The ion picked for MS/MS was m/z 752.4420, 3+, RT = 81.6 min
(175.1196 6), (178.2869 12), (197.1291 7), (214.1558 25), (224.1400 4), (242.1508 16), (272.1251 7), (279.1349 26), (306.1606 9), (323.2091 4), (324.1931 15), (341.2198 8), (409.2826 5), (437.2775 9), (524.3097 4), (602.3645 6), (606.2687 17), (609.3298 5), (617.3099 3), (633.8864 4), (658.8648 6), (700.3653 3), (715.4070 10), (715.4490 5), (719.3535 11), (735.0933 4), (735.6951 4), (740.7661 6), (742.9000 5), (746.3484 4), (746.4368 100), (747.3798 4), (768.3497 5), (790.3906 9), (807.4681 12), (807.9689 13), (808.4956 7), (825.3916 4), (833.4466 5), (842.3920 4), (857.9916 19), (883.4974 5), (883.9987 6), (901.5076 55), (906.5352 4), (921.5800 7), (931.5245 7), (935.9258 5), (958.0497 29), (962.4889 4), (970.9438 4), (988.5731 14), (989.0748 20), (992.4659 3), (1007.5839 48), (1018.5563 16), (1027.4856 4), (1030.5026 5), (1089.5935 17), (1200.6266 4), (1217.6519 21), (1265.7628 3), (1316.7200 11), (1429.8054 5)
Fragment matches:
| m/z | ion |
|---|---|
| 175.1196 | y1 |
| 602.3645 | y5 |
| 715.4490 | y6 |
| 931.5245 | y8 |
| 1018.5563 | y9 |
| 1089.5935 | y10 |
| 1217.6519 | y11 |
| 609.3298 | y11²⁺ |
| 1316.7200 | y12 |
| 658.8648 | y12²⁺ |
| 1429.8054 | y13 |
| 715.4070 | y13²⁺ |
| 807.4681 | y15²⁺ |
| 857.9916 | y16²⁺ |
| 901.5076 | y17²⁺ |
| 958.0497 | y18²⁺ |
| 1007.5839 | y19²⁺ |
| 242.1508 | b2 |
| 341.2198 | b3 |
| 1200.6266 | y11-NH3 |
| 224.1400 | b2-H2O |
| 323.2091 | b3-H2O |
| 324.1931 | b3-NH3 |
| 437.2775 | b4-NH3 |
| 524.3097 | b5-NH3 |
| 808.4956 | b8-H2O |
| 921.5800 | b9-H2O |
| 214.1558 | a2 |
| 746.4368 | precursor-H2O³⁺ |
| 807.9689 | y15²⁺ 13C |
Peptide call: QIVLSTLALVQASSELGELKR
Match probability: 0.99
Modifications: none
Molecular formula: C99H175N27O32
Calculated mass: 2254.2896 Da
Precursor mass error: +6.4 ppm
Explained intensity: 68%
Backbone bonds with an ion: 14 of 20
Protein: Ubiquinone biosynthesis protein UbiV (ubiV, P45475)
Protein's organism: Escherichia coli
Observed mass: 2254.304 Da

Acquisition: This sample is of Escherichia coli origin. Conditions of this sample: fraction: peptide SEC fraction 8. The enzyme used for digestion was trypsin. Fragment spectra were generated by HCD and measured on Orbitrap Fusion Lumos.